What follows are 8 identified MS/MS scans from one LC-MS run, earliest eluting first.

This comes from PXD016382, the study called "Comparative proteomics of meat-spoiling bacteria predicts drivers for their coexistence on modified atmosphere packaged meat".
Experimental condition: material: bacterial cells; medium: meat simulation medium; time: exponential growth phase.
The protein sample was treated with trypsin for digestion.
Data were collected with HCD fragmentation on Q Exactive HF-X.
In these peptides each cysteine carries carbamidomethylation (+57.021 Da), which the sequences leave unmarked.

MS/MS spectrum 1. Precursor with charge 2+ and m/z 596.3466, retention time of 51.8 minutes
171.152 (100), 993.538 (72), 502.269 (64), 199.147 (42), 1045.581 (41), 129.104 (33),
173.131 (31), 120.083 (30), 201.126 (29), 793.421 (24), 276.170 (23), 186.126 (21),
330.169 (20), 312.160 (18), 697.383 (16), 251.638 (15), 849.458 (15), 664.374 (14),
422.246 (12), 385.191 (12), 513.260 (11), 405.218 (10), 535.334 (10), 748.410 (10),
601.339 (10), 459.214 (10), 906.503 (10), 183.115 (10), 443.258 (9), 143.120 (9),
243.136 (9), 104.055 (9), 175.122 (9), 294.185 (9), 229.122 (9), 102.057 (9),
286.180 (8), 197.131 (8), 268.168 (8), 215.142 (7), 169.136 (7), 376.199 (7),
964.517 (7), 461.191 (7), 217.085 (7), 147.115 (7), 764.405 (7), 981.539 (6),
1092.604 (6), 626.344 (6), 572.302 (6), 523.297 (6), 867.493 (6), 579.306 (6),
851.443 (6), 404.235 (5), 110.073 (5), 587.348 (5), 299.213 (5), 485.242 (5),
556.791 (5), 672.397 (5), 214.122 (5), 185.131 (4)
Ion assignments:
| m/z | ion |
|---|---|
| 102.06 | imm E |
| 120.08 | imm F |
| 129.10 | y1-H2O |
| 147.12 | y1 |
| 171.15 | a2 |
| 199.15 | b2 |
| 268.17 | b3-H2O |
| 286.18 | b3 |
| 294.19 | y2 |
| 312.16 | internal SLE-H2O |
| 330.17 | internal SLE |
| 404.24 | y3-H2O |
| 405.22 | y3-NH3 |
| 422.25 | y3 |
| 459.21 | internal SLEE |
| 535.33 | y4 |
| 664.37 | y5 |
| 793.42 | y6 |
| 906.50 | y7 |
| 993.54 | y8 |
| 1045.58 | b9 |
| 1092.60 | y9 |
Top candidate: VVSLEEIQFK
Conf.: high, 90%
Modified residues: none; Calculated mass: 1190.6547 Da

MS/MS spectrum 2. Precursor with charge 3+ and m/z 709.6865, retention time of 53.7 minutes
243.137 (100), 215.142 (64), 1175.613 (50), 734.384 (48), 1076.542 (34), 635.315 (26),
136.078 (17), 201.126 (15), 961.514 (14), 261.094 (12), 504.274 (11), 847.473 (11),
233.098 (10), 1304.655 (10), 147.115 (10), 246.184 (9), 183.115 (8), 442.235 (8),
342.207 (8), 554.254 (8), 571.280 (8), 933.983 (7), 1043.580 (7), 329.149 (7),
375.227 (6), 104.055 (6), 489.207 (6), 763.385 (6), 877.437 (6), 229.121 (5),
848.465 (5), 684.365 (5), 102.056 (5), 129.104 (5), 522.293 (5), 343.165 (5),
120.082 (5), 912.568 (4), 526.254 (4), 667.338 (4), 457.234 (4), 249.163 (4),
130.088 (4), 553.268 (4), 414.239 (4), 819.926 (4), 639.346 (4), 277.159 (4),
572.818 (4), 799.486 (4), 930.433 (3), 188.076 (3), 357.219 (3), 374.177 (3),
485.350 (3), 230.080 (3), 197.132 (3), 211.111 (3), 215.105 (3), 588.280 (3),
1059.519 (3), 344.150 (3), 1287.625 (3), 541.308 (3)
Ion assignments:
| m/z | ion |
|---|---|
| 102.06 | imm E |
| 104.06 | imm M |
| 120.08 | imm F |
| 129.10 | y1-H2O |
| 130.09 | y1-NH3 |
| 147.12 | y1 |
| 233.10 | a2 |
| 261.09 | b2 |
| 374.18 | b3 |
| 489.21 | b4 |
| 763.39 | y13²⁺ |
| 819.93 | y14²⁺ |
| 877.44 | y15²⁺ |
| 933.98 | y16²⁺ |
Top candidate: MELDLFDETGKITEEQTK
Conf.: high, 90%
Modified residues: none; Calculated mass: 2126.0089 Da
Apparently also in the isolation window: IEVDNIVMEEVK, charge 2, m/z 709.38; its peaks: b2 243.14, y2 246.18, b3 342.21, y3 375.23, b4 457.23, y4 504.27, b5 571.28, y5 635.32, b6 684.37, y6 734.38, y7 847.47, y8 961.51, y9 1076.54, y10 1175.61, y11 1304.66

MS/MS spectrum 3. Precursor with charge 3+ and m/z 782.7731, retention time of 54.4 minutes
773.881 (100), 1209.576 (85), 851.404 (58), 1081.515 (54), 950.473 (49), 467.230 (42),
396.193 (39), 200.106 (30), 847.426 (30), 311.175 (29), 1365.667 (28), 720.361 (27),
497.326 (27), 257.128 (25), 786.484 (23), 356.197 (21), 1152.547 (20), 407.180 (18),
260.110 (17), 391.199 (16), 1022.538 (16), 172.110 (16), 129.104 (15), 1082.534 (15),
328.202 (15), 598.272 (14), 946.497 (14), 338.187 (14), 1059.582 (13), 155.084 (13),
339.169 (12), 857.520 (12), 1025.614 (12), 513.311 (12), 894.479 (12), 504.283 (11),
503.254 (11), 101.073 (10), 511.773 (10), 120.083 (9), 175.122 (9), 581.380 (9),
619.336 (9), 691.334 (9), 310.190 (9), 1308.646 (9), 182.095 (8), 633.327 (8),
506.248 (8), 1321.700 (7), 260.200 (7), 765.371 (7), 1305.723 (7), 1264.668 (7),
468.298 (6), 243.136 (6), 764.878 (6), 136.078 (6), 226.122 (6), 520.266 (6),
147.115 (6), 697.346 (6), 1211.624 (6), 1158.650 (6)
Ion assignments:
| m/z | ion |
|---|---|
| 101.07 | imm Q |
| 129.10 | y1-H2O |
| 147.12 | y1 |
| 260.20 | y2 |
| 391.20 | b7²⁺ |
| 503.25 | b9-NH3²⁺ |
| 511.77 | b9²⁺ |
| 513.31 | y11²⁺ |
| 786.48 | y8 |
| 857.52 | y9 |
| 894.48 | b8 |
| 1022.54 | b9 |
| 1025.61 | y11 |
| 1264.67 | b11 |
| 1321.70 | b12 |
Top candidate: TQLTHAEIQLEGPAAGAVIADLK
Conf.: high, 90%
Modified residues: none; Calculated mass: 2345.2591 Da
Apparently also in the isolation window: QAGVGAMVMSEISER, charge 2, m/z 782.88; its peaks: y1 175.12, b2 200.11, b3 257.13, b4 356.20, y4 504.28, y5 633.33, y6 720.36, y7 851.40, y8 950.47, y9 1081.52, y10 1152.55, y11 1209.58, y12 1308.65, y13 1365.67

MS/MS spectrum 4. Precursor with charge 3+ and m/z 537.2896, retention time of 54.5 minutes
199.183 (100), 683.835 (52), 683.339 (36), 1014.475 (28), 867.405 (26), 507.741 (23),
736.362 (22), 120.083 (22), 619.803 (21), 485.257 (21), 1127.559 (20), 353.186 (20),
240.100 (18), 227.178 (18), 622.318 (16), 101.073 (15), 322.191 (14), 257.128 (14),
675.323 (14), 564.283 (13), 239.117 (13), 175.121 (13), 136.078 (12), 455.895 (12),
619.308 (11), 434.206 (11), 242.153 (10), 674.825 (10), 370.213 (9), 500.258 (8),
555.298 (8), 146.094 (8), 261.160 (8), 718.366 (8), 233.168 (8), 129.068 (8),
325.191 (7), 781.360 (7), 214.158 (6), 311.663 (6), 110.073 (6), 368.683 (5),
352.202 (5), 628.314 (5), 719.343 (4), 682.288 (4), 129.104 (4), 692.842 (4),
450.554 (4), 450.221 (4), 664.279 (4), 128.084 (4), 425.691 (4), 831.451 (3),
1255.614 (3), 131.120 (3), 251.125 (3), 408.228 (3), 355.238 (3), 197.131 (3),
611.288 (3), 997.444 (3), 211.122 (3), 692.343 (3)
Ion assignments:
| m/z | ion |
|---|---|
| 101.07 | imm Q |
| 110.07 | imm H |
| 120.08 | imm F |
| 136.08 | imm Y |
| 175.12 | y1 |
| 199.18 | a2 |
| 214.16 | internal IQ-CO |
| 227.18 | b2 |
| 242.15 | internal IQ |
| 257.13 | internal QQ |
| 311.66 | y4²⁺ |
| 322.19 | y2 |
| 355.24 | b3 |
| 368.68 | y5²⁺ |
| 370.21 | internal IQQ |
| 425.69 | y6-NH3²⁺ |
| 434.21 | y6²⁺ |
| 485.26 | y3 |
| 507.74 | y7²⁺ |
| 564.28 | y8²⁺ |
| 619.80 | y9-NH3²⁺ |
| 622.32 | y4 |
| 628.31 | y9²⁺ |
| 683.84 | y10-NH3²⁺ |
| 692.34 | y10²⁺ |
| 692.84 | y10²⁺ M+1 |
| 718.37 | b11²⁺ |
| 736.36 | y5 |
| 867.41 | y6 |
| 997.44 | y7-NH3 |
| 1014.48 | y7 |
| 1127.56 | y8 |
| 1255.61 | y9 |
Top candidate: LIQQLFMNHYFR
Conf.: very high, 99%
Modified residues: none; Calculated mass: 1608.8235 Da

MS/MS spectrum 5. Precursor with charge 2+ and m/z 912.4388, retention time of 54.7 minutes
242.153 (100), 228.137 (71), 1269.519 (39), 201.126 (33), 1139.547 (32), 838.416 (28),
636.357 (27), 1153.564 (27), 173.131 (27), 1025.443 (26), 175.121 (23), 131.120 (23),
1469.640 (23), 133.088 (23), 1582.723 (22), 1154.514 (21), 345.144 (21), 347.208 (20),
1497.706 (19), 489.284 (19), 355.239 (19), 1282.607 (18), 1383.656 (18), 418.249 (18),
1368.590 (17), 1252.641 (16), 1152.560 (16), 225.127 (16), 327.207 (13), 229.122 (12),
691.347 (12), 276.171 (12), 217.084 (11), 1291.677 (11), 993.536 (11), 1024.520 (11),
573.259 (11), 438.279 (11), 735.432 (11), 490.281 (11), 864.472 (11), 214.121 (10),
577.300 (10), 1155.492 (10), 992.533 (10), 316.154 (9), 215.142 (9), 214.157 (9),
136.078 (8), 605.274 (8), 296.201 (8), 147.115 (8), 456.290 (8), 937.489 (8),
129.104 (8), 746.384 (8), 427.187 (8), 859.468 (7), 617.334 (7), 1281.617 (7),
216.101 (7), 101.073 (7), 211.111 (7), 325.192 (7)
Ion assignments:
| m/z | ion |
|---|---|
| 101.07 | imm Q |
| 175.12 | y1 |
| 214.16 | a2 |
| 225.13 | b2-NH3 |
| 242.15 | b2 |
| 316.15 | internal TVD |
| 355.24 | b3 |
| 438.28 | b4-H2O |
| 456.29 | b4 |
| 605.27 | y4 |
| 1025.44 | y8 |
| 1269.52 | y10 |
| 1368.59 | y11 |
| 1469.64 | y12 |
| 1582.72 | y13 |
Top candidate: IQLTVDEGSFEEWDR
Conf.: very high, 99%
Modified residues: none; Calculated mass: 1822.8374 Da
Apparently also in the isolation window: INVNTECQEVFAAATR, charge 2, m/z 911.95; its peaks: b2 228.14, y2 276.17, b3 327.21, y3 347.21, y4 418.25, y5 489.28, y6 636.36, y8 864.47, y9 992.53, y10 1152.56

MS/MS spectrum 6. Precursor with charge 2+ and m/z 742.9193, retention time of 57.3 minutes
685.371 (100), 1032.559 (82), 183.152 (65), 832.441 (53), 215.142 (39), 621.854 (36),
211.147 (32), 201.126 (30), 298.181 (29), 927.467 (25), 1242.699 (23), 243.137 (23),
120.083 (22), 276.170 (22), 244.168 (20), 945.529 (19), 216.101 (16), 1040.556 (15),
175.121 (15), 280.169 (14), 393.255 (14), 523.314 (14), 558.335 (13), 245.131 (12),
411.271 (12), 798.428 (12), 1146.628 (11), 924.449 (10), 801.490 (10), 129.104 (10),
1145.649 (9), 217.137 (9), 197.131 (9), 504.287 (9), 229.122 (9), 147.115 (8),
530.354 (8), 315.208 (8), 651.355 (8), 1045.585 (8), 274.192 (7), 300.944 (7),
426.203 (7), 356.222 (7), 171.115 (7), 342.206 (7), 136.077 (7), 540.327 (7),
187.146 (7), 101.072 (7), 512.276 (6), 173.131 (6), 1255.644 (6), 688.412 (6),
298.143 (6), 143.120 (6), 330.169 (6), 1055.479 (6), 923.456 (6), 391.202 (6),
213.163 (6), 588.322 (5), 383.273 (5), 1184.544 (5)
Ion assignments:
| m/z | ion |
|---|---|
| 101.07 | imm Q |
| 120.08 | imm F |
| 173.13 | internal IS-CO |
| 175.12 | y1 |
| 183.15 | internal IP-CO |
| 201.13 | internal IS |
| 211.15 | internal IP |
| 215.14 | a2 |
| 217.14 | internal FP-CO |
| 229.12 | internal EV |
| 243.14 | b2 |
| 245.13 | internal FP |
| 274.19 | y2 |
| 280.17 | internal PIS-H2O |
| 298.18 | internal PIS |
| 558.34 | internal PISLF |
| 588.32 | y5 |
| 621.85 | y11²⁺ |
| 685.37 | y6 |
| 832.44 | y7 |
| 945.53 | y8 |
| 1032.56 | y9 |
| 1145.65 | y10 |
| 1242.70 | y11 |
Top candidate: EIPISLFPGQEVR
Conf.: very high, 99%
Modified residues: none; Calculated mass: 1483.8035 Da

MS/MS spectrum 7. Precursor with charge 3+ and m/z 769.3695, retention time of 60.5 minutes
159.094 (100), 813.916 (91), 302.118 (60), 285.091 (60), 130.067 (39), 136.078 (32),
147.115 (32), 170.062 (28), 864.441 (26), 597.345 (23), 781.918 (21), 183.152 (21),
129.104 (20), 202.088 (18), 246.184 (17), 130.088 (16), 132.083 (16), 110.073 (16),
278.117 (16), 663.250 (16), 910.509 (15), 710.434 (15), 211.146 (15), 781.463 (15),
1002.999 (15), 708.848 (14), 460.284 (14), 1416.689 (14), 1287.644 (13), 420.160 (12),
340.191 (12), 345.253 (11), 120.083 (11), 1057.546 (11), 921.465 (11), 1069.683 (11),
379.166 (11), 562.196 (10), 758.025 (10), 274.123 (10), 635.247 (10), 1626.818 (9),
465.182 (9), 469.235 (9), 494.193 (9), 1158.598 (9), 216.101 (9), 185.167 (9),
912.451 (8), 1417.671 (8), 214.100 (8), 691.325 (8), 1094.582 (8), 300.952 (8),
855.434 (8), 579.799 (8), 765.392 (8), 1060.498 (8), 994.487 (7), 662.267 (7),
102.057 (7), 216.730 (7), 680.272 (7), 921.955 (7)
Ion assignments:
| m/z | ion |
|---|---|
| 102.06 | imm E |
| 110.07 | imm H |
| 129.10 | y1-H2O |
| 130.09 | y1-NH3 |
| 136.08 | imm Y |
| 147.12 | y1 |
| 159.09 | imm W |
| 183.15 | internal PI-CO |
| 211.15 | internal PI |
| 216.10 | internal NT |
| 246.18 | y2 |
| 274.12 | a2 |
| 278.12 | internal YN |
| 302.12 | b2 |
| 340.19 | internal PIE |
| 345.25 | y3 |
| 379.17 | internal YNT |
| 460.28 | y4 |
| 465.18 | b3 |
| 469.24 | internal PIEE |
| 494.19 | internal DYNT |
| 562.20 | b4-NH3 |
| 579.80 | y10²⁺ |
| 597.35 | y5 |
| 662.27 | b5-H2O |
| 663.25 | b5-NH3 |
| 680.27 | b5 |
| 708.85 | y12²⁺ |
| 710.43 | y6 |
| 765.39 | y13²⁺ |
| 781.46 | y7 |
| 781.92 | y14-CH4SO²⁺ |
| 813.92 | y14²⁺ |
| 855.43 | y15-H2O²⁺ |
| 864.44 | y15²⁺ |
| 910.51 | y8 |
| 912.45 | y16-H2O²⁺ |
| 921.47 | y16²⁺ |
| 994.49 | y17-NH3²⁺ |
| 1003.00 | y17²⁺ |
| 1057.55 | y9 |
| 1060.50 | y18²⁺ |
| 1158.60 | y10 |
| 1287.64 | y11 |
| 1416.69 | y12 |
| 1626.82 | y14 |
Top candidate: WDYNTPIEETM(+15.99)EALHDVVK
Conf.: very high, 99%
Modified residues: oxidation on M11; Calculated mass: 2305.0573 Da

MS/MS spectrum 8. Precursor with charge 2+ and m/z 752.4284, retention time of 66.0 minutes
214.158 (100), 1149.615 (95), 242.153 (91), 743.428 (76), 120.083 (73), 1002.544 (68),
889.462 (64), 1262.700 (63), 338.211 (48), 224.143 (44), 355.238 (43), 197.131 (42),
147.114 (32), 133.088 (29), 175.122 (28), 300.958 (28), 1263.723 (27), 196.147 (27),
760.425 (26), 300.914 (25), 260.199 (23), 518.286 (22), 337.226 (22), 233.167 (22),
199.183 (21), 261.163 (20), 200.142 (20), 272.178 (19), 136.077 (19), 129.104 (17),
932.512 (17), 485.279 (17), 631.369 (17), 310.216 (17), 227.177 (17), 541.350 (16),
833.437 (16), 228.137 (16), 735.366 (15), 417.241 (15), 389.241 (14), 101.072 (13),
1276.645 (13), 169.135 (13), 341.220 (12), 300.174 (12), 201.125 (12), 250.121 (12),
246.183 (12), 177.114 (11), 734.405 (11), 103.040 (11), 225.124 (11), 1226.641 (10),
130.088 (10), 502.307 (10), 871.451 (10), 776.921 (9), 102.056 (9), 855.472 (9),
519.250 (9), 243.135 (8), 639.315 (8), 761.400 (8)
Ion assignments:
| m/z | ion |
|---|---|
| 101.07 | a1 |
| 102.06 | imm E |
| 120.08 | imm F |
| 129.10 | y1-H2O |
| 130.09 | y1-NH3 |
| 147.11 | y1 |
| 199.18 | internal LI-CO |
| 214.16 | a2 |
| 224.14 | b2-H2O |
| 225.12 | b2-NH3 |
| 227.18 | internal LI |
| 233.17 | internal IF-CO |
| 242.15 | b2 |
| 243.14 | internal LE |
| 260.20 | y2 |
| 261.16 | internal IF |
| 337.23 | b3-H2O |
| 338.21 | b3-NH3 |
| 355.24 | b3 |
| 389.24 | y3 |
| 485.28 | b4-NH3 |
| 502.31 | b4 |
| 518.29 | y4 |
| 519.25 | internal FLEE |
| 631.37 | y5 |
| 743.43 | parent-H2O²⁺ |
| 855.47 | b7-H2O |
| 871.45 | y7-H2O |
| 889.46 | y7 |
| 1002.54 | y8 |
| 1149.62 | y9 |
| 1226.64 | b10-H2O |
| 1262.70 | y10 |
Top candidate: QLIFLEEIEELK
Conf.: very high, 99%
Modified residues: none; Calculated mass: 1502.8232 Da